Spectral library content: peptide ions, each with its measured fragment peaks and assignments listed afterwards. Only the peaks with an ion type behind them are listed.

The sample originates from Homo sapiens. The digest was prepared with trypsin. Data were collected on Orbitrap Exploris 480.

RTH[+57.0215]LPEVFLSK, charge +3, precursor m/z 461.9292
120.08 10 (imm. F)
130.09 7 (y1-NH3)
147.11 7 (y1)
216.13 3 (y2-H2O)
217.62 2 (b3-H2O++)
226.62 100 (b3++)
234.15 9 (y2)
247.14 1 (int. VF)
258.16 2 (b2)
283.16 6 (b4++)
326.17 9 (int. PEV)
347.23 3 (y3)
396.21 23 (b6++)
410.23 4 (y7++)
445.75 26 (b7++)
473.24 5 (int. PEVF)
494.30 4 (y4)
519.28 8 (b8++)
537.32 6 (a4)
565.32 9 (b4)
593.36 5 (y5)
722.41 3 (y6)
791.41 5 (b6)
819.46 15 (y7)
890.48 8 (b7)
1009.56 3 (a8)
1037.55 5 (b8)
Probability correct: 90%